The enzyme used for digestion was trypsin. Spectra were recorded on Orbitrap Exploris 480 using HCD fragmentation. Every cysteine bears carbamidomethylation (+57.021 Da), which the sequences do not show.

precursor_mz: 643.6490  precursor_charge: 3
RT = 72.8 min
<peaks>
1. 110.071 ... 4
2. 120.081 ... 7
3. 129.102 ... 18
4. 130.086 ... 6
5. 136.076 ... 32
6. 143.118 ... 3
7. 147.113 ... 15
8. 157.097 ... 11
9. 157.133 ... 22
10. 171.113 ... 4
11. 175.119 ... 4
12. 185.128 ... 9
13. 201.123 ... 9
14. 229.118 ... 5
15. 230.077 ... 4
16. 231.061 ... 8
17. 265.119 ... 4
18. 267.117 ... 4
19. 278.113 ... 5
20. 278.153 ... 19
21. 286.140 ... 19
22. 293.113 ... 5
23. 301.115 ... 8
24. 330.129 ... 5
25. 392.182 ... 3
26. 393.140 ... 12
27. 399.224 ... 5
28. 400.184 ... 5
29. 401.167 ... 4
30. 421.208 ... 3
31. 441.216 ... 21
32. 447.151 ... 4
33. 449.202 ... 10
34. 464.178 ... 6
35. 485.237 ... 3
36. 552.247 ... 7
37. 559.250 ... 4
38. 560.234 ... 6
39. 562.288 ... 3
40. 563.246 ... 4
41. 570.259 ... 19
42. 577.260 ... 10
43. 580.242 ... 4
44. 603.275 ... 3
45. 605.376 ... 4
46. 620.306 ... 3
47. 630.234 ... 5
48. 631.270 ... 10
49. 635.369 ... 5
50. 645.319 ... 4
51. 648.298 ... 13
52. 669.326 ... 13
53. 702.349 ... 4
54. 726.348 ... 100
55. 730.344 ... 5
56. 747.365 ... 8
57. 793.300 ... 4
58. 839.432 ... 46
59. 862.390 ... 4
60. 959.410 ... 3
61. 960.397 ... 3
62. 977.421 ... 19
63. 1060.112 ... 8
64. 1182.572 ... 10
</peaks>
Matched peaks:
147.113	y1
278.153	y2
441.216	y3
570.259	y4
669.326	y5
726.348	y6
839.432	y7
1182.572	y10
185.128	b2
577.260	b5
648.298	b6
747.365	b7
862.390	b8
977.421	b9
129.102	y1-H2O
130.086	y1-NH3
552.247	y4-H2O
559.250	b5-H2O
560.234	b5-NH3
631.270	b6-NH3
730.344	b7-NH3
959.410	b9-H2O
960.397	b9-NH3
157.133	a2
620.306	a6
143.118	AV-CO internal
157.097	GV internal
171.113	AV internal
201.123	DI-CO internal
229.118	DI internal
230.077	ND internal
231.061	DD internal
265.119	EY-CO internal
278.113	YN internal
286.140	DAV internal
293.113	EY internal
301.115	NDA internal
330.129	VDD internal
392.182	VEY internal
393.140	YND internal
399.224	DILG internal
400.184	NDAV internal
401.167	DAVD internal
449.202	GVEY internal
464.178	YNDA internal
136.076	imm. Y
First choice: ALYNDAVDDILGVEYMK
How sure: confident, 99%
Modifications: none
Chemical formula: C86H133N19O29S
Precursor error: +0.7 ppm
Bonds covered: 13 of 16
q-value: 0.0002
Neutral mass: 1927.925 Da